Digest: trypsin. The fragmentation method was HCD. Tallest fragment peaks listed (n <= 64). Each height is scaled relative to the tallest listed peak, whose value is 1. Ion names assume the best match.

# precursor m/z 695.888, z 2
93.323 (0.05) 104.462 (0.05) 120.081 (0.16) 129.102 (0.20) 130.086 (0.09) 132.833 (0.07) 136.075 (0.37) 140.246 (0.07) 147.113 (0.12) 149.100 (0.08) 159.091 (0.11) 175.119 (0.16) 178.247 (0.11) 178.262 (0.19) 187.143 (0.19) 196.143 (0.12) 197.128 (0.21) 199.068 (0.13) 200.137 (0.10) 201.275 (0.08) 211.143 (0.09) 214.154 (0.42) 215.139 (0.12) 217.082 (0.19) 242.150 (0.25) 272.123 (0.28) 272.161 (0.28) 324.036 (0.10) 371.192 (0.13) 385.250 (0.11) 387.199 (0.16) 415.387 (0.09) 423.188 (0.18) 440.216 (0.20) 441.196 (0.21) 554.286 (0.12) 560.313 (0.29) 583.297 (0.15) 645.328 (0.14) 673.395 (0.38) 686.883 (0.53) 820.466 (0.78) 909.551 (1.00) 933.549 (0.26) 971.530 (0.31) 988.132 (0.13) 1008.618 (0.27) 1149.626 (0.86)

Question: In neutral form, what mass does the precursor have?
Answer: First m/z − 1.00728, then × 2: 1389.761 Da.

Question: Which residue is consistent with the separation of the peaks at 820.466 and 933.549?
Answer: The match is leucine or isoleucine (L/I): gap 113.083, residue mass 113.084.

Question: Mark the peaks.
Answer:
y1 175.119
y5 560.313
y6 673.395
y7 820.466
y8 933.549
y10 1149.626
b2 242.150
b4-H2O 440.216
b4-NH3 441.196
b5-NH3 554.286
a2 214.154
p-H2O(2+) 686.883
internal SE 217.082
internal AIS 272.161
immonium F 120.081

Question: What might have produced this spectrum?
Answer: {"QLSEIFINAISR": "99%"}

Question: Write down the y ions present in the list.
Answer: y1, y5, y6, y7, y8 and y10.

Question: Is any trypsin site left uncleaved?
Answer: No missed sites.

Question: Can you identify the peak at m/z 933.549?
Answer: The peak at m/z 933.549 belongs to y8, i.e. the last 8 residues (IFINAISR), charge 1+.